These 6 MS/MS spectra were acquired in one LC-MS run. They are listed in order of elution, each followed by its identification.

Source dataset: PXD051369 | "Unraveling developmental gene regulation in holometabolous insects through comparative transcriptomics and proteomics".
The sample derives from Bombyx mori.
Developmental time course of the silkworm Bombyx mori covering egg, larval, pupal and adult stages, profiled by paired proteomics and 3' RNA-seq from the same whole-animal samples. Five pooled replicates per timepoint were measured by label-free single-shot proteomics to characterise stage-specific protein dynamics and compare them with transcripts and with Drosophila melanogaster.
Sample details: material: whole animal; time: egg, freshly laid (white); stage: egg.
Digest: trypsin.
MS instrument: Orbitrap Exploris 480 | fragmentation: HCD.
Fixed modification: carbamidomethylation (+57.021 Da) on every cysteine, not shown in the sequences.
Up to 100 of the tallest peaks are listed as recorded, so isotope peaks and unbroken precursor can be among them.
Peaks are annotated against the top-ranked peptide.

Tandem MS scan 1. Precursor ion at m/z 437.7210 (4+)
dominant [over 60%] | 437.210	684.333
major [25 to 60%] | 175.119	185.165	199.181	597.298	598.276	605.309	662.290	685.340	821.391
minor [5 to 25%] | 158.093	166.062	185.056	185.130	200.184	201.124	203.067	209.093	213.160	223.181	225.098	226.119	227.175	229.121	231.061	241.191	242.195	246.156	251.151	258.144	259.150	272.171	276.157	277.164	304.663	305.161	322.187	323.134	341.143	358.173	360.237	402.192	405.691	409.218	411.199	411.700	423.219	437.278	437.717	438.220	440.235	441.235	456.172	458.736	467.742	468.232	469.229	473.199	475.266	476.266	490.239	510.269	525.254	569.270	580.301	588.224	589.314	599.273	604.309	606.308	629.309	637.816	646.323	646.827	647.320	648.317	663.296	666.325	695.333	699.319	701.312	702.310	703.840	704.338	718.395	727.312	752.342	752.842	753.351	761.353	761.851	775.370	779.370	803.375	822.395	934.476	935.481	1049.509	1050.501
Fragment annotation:
175.12: y1 +R
246.16: y2 +A
409.22: y3 +Y
510.27: y4 +T
597.30: y5 +S
684.33: y6 +S
821.39: y7 +H
411.20: y7^2
934.48: y8 +L
467.74: y8^2
1049.51: y9 +D
525.25: y9^2
646.32: y11^2 +NK
703.84: y12^2 +D
761.35: y13^2 +D
227.18: b2 +LI
158.09: y1-NH3
666.33: y6-H2O
803.38: y7-H2O
402.19: y7-H2O^2
458.74: y8-H2O^2
580.30: y10-H2O^2
637.82: y11-NH3^2
752.34: y13-H2O^2
752.84: y13-NH3^2
199.18: a2
203.07: internal DD-CO
225.10: internal HS
231.06: internal DD
251.15: internal LH
358.17: internal DNK
473.20: internal DDNK
200.18: a2 iso1
411.70: y7^2 iso1
646.83: y11^2 iso1
685.34: y6 iso1
704.34: y12^2 iso1
761.85: y13^2 iso1
822.40: y7 iso1
935.48: y8 iso1
Likeliest peptide: LIDDNKDLHSSTYAR
Confidence: almost certain
Next best: none in contention

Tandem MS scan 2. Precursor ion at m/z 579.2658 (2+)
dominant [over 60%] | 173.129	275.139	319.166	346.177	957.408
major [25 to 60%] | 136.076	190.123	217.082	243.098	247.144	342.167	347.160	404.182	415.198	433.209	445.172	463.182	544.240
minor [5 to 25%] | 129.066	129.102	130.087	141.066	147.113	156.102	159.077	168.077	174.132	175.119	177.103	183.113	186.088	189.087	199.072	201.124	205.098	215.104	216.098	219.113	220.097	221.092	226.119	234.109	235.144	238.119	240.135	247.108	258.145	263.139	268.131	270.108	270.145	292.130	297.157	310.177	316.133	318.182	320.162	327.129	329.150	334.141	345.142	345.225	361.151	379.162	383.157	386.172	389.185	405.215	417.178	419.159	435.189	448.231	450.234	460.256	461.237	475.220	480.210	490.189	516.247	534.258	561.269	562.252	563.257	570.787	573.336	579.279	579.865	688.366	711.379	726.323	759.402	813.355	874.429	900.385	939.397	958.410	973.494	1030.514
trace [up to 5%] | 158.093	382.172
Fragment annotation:
175.12: y1 +R
448.23: y3 +WS
726.32: y5 +YD
813.36: y6 +S
900.39: y7 +S
957.41: y8 +G
201.12: b2 +SL
258.15: b3 +G
158.09: y1-NH3
939.40: y8-H2O
183.11: b2-H2O
240.14: b3-H2O
173.13: a2
136.08: immonium Y
174.13: a2 iso1
958.41: y8 iso1
Likeliest peptide: SLGSSYDWSR
Confidence: almost certain
Next best: none in contention

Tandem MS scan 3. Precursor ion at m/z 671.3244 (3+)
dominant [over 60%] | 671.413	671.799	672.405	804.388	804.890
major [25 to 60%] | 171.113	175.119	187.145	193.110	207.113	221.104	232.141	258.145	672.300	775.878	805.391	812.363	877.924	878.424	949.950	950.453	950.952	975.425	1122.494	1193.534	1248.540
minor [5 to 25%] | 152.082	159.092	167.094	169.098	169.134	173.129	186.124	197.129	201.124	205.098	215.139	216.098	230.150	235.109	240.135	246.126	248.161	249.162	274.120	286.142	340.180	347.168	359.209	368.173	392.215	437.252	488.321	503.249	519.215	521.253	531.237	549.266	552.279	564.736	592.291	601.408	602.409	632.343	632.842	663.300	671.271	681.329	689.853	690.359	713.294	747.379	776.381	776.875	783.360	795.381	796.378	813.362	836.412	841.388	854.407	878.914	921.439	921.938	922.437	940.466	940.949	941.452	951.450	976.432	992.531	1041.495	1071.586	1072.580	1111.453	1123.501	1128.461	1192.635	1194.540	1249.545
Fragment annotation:
248.16: y2 +TK
392.22: y4 +GS
521.25: y5 +E
592.29: y6 +A
836.41: y8 +PF
1192.64: y11 +SIR
632.34: y12^2 +A
689.85: y13^2 +D
775.88: y15^2 +GD
804.39: y16^2 +G
877.92: y17^2 +F
921.44: y18^2 +S
949.95: y19^2 +G
171.11: b2 +IG
258.15: b3 +S
159.09: y3-H2O^2
503.25: y5-H2O
795.38: y16-H2O^2
940.95: y19-H2O^2
240.14: b3-H2O
230.15: a3
249.16: y2 iso1
632.84: y12^2 iso1
690.36: y13^2 iso1
776.38: y15^2 iso1
776.88: y15^2 iso2
804.89: y16^2 iso1
805.39: y16^2 iso2
878.42: y17^2 iso1
921.94: y18^2 iso1
922.44: y18^2 iso2
941.45: y19-H2O^2 iso1
950.45: y19^2 iso1
950.95: y19^2 iso2
951.45: y19^2 iso3
Likeliest peptide: IGSFGGDDASIRPFAEGSTK
Confidence: highly likely
Next best: none in contention

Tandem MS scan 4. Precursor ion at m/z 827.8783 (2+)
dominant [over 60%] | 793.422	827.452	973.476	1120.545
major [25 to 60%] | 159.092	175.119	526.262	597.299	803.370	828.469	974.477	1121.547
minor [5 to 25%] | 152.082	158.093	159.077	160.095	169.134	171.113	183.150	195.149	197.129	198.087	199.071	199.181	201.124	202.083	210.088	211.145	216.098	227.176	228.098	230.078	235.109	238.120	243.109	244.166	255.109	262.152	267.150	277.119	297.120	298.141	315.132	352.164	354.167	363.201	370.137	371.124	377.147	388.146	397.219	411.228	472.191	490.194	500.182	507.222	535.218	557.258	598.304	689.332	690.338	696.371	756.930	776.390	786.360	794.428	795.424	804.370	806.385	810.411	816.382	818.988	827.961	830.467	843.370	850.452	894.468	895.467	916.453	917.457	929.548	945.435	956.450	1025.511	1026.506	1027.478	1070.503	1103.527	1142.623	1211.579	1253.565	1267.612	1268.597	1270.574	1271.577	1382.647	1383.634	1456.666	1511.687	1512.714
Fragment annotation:
175.12: y1 +R
262.15: y2 +S
363.20: y3 +T
526.26: y4 +Y
689.33: y5 +Y
803.37: y6 +N
916.45: y7 +L
973.48: y8 +G
1120.55: y9 +F
1267.61: y10 +F
1382.65: y11 +D
159.08: b2 +GT
388.15: b4 +ND
535.22: b5 +F
158.09: y1-NH3
956.45: y8-NH3
1103.53: y9-NH3
255.11: b3-H2O
370.14: b4-H2O
371.12: b4-NH3
507.22: a5
352.16: internal FFG
377.15: internal NDF
690.34: y5 iso1
804.37: y6 iso1
917.46: y7 iso1
974.48: y8 iso1
1121.55: y9 iso1
Likeliest peptide: GTNDFFGLNYYTSR
Confidence: almost certain
Next best: none in contention

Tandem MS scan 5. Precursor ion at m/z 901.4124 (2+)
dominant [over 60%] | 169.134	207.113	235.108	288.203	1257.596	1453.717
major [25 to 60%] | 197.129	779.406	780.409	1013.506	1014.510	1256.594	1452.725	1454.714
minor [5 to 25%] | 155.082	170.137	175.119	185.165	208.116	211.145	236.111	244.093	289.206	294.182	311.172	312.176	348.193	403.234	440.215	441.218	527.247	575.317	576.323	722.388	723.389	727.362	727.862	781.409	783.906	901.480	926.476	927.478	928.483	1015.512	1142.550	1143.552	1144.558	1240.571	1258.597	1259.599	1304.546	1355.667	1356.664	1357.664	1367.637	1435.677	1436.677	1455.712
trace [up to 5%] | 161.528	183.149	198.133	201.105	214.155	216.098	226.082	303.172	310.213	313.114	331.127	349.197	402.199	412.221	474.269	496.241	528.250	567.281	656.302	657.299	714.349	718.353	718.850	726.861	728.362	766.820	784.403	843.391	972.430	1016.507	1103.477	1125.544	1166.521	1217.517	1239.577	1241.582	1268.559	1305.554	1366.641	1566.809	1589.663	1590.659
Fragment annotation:
294.18: y2 +FK
496.24: y4 +SD
567.28: y5 +A
714.35: y6 +F
843.39: y7 +E
972.43: y8 +E
1103.48: y9 +M
1217.52: y10 +N
1304.55: y11 +S
766.82: y13^2 +PM
1589.66: y14 +G
185.17: a2
1305.55: y11 iso1
1590.66: y14 iso1
Likeliest peptide: VIGPMSNMEEFASDFK
Confidence: highly likely
Next best: none in contention
Looks chimeric with: AYLPVNESFGFTADLR (2+, m/z 900.46): y1 175.12, b2 235.11, y2 288.20, b3 348.19, y3 403.23, y4 474.27, y5 575.32, y6 722.39, y7 779.41, y8 926.48, y9 1013.51, y10 1142.55, y11 1256.59, y12 1355.67

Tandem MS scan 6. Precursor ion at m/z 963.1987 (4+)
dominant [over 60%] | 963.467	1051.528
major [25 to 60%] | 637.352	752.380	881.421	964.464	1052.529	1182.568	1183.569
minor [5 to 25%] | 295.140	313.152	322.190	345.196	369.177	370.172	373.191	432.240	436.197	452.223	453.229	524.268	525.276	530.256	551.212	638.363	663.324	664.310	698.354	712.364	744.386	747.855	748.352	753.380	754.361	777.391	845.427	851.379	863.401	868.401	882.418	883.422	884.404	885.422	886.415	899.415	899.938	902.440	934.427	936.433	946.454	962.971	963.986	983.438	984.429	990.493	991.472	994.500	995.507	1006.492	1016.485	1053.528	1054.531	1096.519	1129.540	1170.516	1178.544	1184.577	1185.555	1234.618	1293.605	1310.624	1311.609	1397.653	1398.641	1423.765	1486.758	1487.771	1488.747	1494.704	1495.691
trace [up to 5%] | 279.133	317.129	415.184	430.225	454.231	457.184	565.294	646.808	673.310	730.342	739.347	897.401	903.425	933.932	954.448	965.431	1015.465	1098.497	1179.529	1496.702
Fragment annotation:
322.19: y2 +FR
453.23: y3 +M
524.27: y4 +A
637.35: y5 +L
752.38: y6 +D
881.42: y7 +E
994.50: y8 +L
1051.53: y9 +G
1182.57: y10 +M
1310.62: y11 +Q
1397.65: y12 +S
1494.70: y13 +P
747.86: y13^2
983.44: y18^2
373.19: b4
902.44: b9
1016.49: b10 +N
899.42: b18^2
1178.54: b24^2
436.20: y3-NH3
863.40: y7-H2O
1293.61: y11-NH3
646.81: y11-H2O^2
739.35: y13-NH3^2
1096.52: y21-NH3^2
885.42: b9-NH3
933.93: b19-H2O^2
990.49: b20-H2O^2
345.20: a4
295.14: internal PSQ-H2O
313.15: internal PSQ
317.13: internal CGV
370.17: internal GPSQ
415.18: internal IGED
454.23: y3 iso1
525.28: y4 iso1
748.35: y13^2 iso1
753.38: y6 iso1
882.42: y7 iso1
883.42: y7 iso2
934.43: b19-H2O^2 iso1
995.51: y8 iso1
1052.53: y9 iso1
1053.53: y9 iso2
1054.53: y9 iso3
1183.57: y10 iso1
1184.58: y10 iso2
Likeliest peptide: MGAISQSNINLAGSHCGVSIGEDGPSQMGLEDLAMFR
Confidence: almost certain
Next best: none in contention